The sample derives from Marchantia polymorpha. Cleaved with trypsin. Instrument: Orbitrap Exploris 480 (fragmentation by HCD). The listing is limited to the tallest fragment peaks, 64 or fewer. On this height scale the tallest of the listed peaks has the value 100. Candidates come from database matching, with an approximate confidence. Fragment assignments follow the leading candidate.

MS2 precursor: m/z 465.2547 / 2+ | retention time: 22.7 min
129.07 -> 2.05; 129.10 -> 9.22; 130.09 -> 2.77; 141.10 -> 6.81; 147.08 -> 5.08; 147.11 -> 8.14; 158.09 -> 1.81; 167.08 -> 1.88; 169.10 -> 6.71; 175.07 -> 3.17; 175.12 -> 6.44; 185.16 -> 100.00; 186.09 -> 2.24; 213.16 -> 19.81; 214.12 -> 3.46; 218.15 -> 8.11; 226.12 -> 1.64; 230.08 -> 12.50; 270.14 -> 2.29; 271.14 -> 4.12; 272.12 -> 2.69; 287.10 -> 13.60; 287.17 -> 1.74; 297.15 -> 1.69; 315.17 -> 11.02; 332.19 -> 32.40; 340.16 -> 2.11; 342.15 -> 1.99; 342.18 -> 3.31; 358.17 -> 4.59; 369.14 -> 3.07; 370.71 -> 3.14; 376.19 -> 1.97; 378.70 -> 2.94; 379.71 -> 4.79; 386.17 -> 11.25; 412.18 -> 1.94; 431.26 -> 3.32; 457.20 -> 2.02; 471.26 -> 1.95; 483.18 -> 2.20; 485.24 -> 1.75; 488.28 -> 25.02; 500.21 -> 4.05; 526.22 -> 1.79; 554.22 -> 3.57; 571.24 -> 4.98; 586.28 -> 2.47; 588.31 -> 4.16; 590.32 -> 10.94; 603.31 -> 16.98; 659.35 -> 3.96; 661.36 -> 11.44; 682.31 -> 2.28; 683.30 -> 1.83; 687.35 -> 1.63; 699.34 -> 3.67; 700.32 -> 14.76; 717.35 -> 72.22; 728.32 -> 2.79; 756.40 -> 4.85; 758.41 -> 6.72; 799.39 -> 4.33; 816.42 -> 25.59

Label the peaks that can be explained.
m/z 147.11: y1 +K
m/z 218.15: y2 +A
m/z 332.19: y3 +N
m/z 431.26: y4 +V
m/z 488.28: y5 +G
m/z 603.31: y6 +D
m/z 717.35: y7 +N
m/z 816.42: y8 +V
m/z 213.16: b2 +IV
m/z 129.10: y1-H2O
m/z 130.09: y1-NH3
m/z 315.17: y3-NH3
m/z 471.26: y5-NH3
m/z 586.28: y6-NH3
m/z 699.34: y7-H2O
m/z 700.32: y7-NH3
m/z 799.39: y8-NH3
m/z 185.16: a2
m/z 158.09: int(NA-CO)
m/z 186.09: int(NA)
m/z 214.12: int(VN)
m/z 230.08: int(ND)
m/z 271.14: int(GVN)
m/z 272.12: int(DGV)
m/z 287.10: int(NDG)
m/z 342.18: int(GVNA)
m/z 386.17: int(VNDG)

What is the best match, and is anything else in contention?
IVNDGVNAK
Estimated confidence: firm
Alternative assignments: none

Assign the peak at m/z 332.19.
The m/z 332.19 peak is y3, meaning the last 3 residues (NAK), charge 1+.